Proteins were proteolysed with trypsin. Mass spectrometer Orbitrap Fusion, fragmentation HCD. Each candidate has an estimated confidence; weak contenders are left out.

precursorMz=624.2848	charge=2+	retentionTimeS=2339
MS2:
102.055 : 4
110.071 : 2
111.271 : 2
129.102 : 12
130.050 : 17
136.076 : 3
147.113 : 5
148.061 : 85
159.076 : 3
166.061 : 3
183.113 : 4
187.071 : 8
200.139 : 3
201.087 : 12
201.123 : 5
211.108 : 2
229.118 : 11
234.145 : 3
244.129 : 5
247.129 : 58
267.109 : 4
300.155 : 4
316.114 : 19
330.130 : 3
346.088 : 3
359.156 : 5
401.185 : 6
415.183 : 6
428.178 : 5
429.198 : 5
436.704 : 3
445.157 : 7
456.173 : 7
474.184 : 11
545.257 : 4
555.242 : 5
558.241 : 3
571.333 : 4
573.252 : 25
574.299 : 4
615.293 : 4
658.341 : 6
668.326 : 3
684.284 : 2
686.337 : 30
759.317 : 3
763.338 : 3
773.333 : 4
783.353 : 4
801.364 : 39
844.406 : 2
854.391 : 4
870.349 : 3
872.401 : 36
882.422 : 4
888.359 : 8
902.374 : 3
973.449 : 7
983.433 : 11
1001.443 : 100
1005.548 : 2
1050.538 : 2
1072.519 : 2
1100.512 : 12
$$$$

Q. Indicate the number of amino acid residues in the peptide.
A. 11 amino acid residues.

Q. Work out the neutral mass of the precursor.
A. 1246.555 Da; that is (m/z − 1.00728) times 2.

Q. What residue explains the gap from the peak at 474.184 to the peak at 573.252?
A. A difference of 99.068 is observed; it matches valine (V), residue mass 99.068.

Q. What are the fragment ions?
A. 148.06 -> y(1); 247.13 -> y(2); 244.13 -> b(2); 359.16 -> b(3); 474.18 -> b(4); 573.25 -> b(5); 686.34 -> b(6); 801.36 -> b(7); 401.19 -> b(7) 2+; 872.40 -> b(8); 436.70 -> b(8) 2+; 1001.44 -> b(9); 1100.51 -> b(10); 130.05 -> y(1)-H2O; 229.12 -> y(2)-H2O; 429.20 -> y(4)-H2O; 456.17 -> b(4)-H2O; 555.24 -> b(5)-H2O; 668.33 -> b(6)-H2O; 783.35 -> b(7)-H2O; 854.39 -> b(8)-H2O; 983.43 -> b(9)-H2O; 545.26 -> a(5); 658.34 -> a(6); 844.41 -> a(8); 973.45 -> a(9); 1072.52 -> a(10); 159.08 -> int(DA-CO); 187.07 -> int(DA); 201.09 -> int(AE); 300.16 -> int(IDA); 316.11 -> int(DAE); 330.13 -> int(DDV); 346.09 -> int(DDD); 415.18 -> int(DAEV); 445.16 -> int(DDDV); 102.06 -> imm(E)

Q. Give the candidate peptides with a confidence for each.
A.
1) KDDDVIDAEVE, probability 0.99

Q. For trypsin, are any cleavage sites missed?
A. Missed sites: 1, after K1.